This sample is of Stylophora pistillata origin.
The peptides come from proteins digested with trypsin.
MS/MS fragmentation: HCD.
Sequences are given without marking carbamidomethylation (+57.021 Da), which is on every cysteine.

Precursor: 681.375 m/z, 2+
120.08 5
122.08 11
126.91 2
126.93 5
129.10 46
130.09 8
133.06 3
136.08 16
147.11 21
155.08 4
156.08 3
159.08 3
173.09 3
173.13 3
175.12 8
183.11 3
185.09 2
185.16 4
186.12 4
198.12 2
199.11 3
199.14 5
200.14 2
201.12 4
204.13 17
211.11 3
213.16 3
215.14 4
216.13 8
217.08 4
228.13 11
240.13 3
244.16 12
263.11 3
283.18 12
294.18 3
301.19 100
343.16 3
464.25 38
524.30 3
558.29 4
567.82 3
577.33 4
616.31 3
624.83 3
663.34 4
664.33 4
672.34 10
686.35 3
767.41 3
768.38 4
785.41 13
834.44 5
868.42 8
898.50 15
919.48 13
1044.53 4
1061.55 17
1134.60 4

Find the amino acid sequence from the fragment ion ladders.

The precursor at m/z 681.375, charge 2+, has a neutral mass of 1360.735 Da.

y series, read from the C-terminus, starting from water plus a proton (19.018):
y1 147.11: +128.09 = K
y2 204.13: +57.02 = G
y3 301.19: +97.06 = P
y4 464.25: +163.06 = Y
y5 577.33: +113.08 = L/I
y ion 919.48: +342.15 = a gap, left open
y ion 1134.60: +215.12 = a gap, perhaps K + S
Step from the last y ion to MH+: 227.14 = a gap, perhaps A + R, or L/I + N, or Q + V

Stepping through the b ions from the N-terminus, beginning from a proton (1.007):
b2 228.13: +227.12 = a gap, perhaps A + R, or L/I + N, or Q + V
b ion 558.29: +330.16 = a gap, left open
b ion 686.35: +128.06 = Q
b ion 785.41: +99.06 = V
b ion 898.50: +113.09 = L/I
b ion 1061.55: +163.05 = Y
From the last b ion to the whole peptide (MH+, less water): 282.18 = a gap, left open

Across the two ladders, b 558.29 to the complement of y 919.48: 115.02 = D

What the steps support is [227.12 Da][215.12 Da]DQVLYPGK; they leave the rest open. Mass does not tell L from I, so L stands for either.

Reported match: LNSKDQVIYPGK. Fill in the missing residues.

LN weighs 227.127, for the gap of 227.12.
SK weighs 215.127, for the gap of 215.12.
Total: 1360.735 Da calculated, 1360.735 Da from the precursor.

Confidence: 99%
Peak assignments: 147.11 [y1 +K], 204.13 [y2 +G], 301.19 [y3 +P], 464.25 [y4 +Y], 577.33 [y5 +I], 919.48 [y8 +DQV], 524.30 [y9 2+ +K], 1134.60 [y10 +S], 567.82 [y10 2+], 624.83 [y11 2+ +N], 228.13 [b2 +LN], 558.29 [b5 +SKD], 686.35 [b6 +Q], 785.41 [b7 +V], 898.50 [b8 +I], 1061.55 [b9 +Y], 129.10 [y1-H2O], 130.09 [y1-NH3], 186.12 [y2-H2O], 283.18 [y3-H2O], 616.31 [y11-NH3 2+], 211.11 [b2-NH3], 767.41 [b7-H2O], 768.38 [b7-NH3], 1044.53 [b9-NH3], 200.14 [a2], 155.08 [PG internal], 185.16 [VI-CO internal], 198.12 [SK-H2O internal], 213.16 [VI internal], 216.13 [SK internal], 343.16 [DQV internal], 136.08 [Imm-Y]